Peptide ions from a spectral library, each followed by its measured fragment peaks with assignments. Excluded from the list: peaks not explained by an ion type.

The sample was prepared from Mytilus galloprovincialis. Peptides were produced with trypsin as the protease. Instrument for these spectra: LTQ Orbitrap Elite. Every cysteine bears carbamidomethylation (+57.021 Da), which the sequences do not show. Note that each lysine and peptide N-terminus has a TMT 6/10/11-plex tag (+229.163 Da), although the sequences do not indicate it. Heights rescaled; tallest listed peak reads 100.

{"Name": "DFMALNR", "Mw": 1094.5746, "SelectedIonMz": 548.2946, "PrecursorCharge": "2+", "moz": [104.05,112.09,120.08,158.09,175.12,230.17,272.14,345.20,350.15,385.22,402.25,456.26,464.27,473.28,492.27,595.31,604.32,623.31,666.35,694.34,751.39,807.42,921.46], "relInt": [6,10,15,13,61,46,17,27,16,7,6,6,9,7,44,17,13,66,13,100,80,26,5], "annotation": ["imm(M)","imm(R-NH3)","imm(F)","y1-NH3","y1","tag ion","y2-NH3","b1","internal-FMA","y3-NH3","y3","y4-NH3","a2","y4","b2","a3","y5","b3","a4","b4","y6","b5","b6"]}
Reliability: 0.99

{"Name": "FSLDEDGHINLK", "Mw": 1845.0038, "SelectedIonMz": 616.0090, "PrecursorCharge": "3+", "moz": [102.05,110.07,120.08,167.09,195.09,230.17,349.24,376.28,377.24,464.27,489.36,549.36,577.35,586.38,603.40,692.38,716.49,821.43,936.45,965.47,993.47], "relInt": [3,100,15,6,7,54,2,37,9,7,14,4,12,4,58,43,19,8,49,5,86], "annotation": ["imm(E)","imm(H)","imm(F)","internal-GH-CO","internal-GH","tag ion","a1","y1","b1","b2","y2","a3","b3","y3-NH3","y3","b4","y4","b5","b6","a7","b7"]}
Reliability: 0.99

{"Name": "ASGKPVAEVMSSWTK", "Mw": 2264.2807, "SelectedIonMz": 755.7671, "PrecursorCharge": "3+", "moz": [159.09,230.17,273.21,301.21,376.28,397.21,477.32,645.39,663.40,750.43,774.53,802.52,837.47,968.51,1067.57,1069.66,1170.72,1196.61,1198.73,1267.66,1297.78,1445.76,1463.77], "relInt": [18,100,11,18,37,7,52,22,30,31,9,20,67,53,20,6,8,10,16,43,11,10,67], "annotation": ["imm(W)","tag ion","a1","b1","y1","internal-PVAE","y2","y3-H2O","y3","y4","a4","b4","y5","y6","y7","b7","a8","y8","b8","y9","b9","y11-H2O","y11"]}
Reliability: 0.99

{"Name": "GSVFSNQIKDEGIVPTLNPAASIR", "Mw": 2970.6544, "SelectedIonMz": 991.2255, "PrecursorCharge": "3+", "moz": [120.08,175.12,230.17,346.23,374.22,426.24,473.29,614.36,620.36,707.39,711.38,728.40,821.44,949.50,1039.59,1062.57,1138.66,1251.74,1308.77,1419.80,1437.81,1535.82,1552.83], "relInt": [5,15,85,6,14,6,13,21,11,6,5,13,11,16,100,6,34,6,27,8,37,6,39], "annotation": ["imm(F)","y1","tag ion","a2","b2","internal-PTLN","b3","y6","b4","b5","y7-NH3","y7","b6","b7","y10","b8","y11","y12","y13","y14-H2O","y14","y15-NH3","y15"]}
Reliability: 0.99

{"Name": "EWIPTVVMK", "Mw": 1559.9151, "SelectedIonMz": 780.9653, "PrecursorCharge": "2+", "moz": [159.09,181.10,199.11,230.17,280.17,298.18,331.22,359.21,376.28,397.24,507.32,517.30,545.29,606.38,630.38,658.38,705.45,806.50,838.46,856.47,903.55,955.54,1016.64], "relInt": [6,3,6,53,6,9,21,69,18,9,29,37,100,20,29,52,7,10,3,13,97,7,4], "annotation": ["imm(W)","internal-PT-H2O","internal-PT","tag ion","internal-PTV-H2O","internal-PTV","a1","b1","y1","internal-PTVV","y2","a2","b2","y3","a3","b3","y4","y5","b5-H2O","b5","y6","b6","y7"]}
Reliability: 0.99